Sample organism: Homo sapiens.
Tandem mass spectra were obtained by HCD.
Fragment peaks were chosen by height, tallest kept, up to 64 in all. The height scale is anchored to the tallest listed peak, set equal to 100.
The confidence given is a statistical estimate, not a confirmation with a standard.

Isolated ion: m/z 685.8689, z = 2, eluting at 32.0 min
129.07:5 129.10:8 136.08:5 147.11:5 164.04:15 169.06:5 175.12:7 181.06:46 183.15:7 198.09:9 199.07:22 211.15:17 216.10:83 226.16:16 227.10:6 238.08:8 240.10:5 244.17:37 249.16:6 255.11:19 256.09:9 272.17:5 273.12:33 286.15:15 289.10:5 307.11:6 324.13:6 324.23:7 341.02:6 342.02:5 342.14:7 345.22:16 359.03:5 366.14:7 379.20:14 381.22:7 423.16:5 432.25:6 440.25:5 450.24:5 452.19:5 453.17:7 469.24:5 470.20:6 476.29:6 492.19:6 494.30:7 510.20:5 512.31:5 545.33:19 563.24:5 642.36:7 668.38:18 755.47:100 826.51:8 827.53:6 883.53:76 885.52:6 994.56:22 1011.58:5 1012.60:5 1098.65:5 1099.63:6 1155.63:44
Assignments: 147.11 is y1 +K | 244.17 is y2 +P | 345.22 is y3 +T | 432.25 is y4 +S | 545.33 is y5 +L | 755.47 is y7 +PL | 826.51 is y8 +A | 883.53 is y9 +G | 1011.58 is y10 +Q | 1155.63 is y12 +GS | 642.36 is y13(2+) +Q | 216.10 is b2 +SQ | 273.12 is b3 +G | 129.10 is y1-H2O | 226.16 is y2-H2O | 994.56 is y10-NH3 | 198.09 is b2-H2O | 199.07 is b2-NH3 | 255.11 is b3-H2O | 256.09 is b3-NH3 | 342.14 is b4-H2O | 470.20 is b5-H2O | 129.07 is internal GA | 183.15 is internal PL-CO | 211.15 is internal PL | 324.23 is internal PLL | 512.31 is internal PLLST
Assignment: SQGSQGAPLLSTPK (confidence 99%)
Formula: C58H99N17O21 | Monoisotopic mass: 1369.7201 Da | Precursor error: +2.3 ppm | Intensity explained: 67% | Backbone bonds with an ion: 12 of 13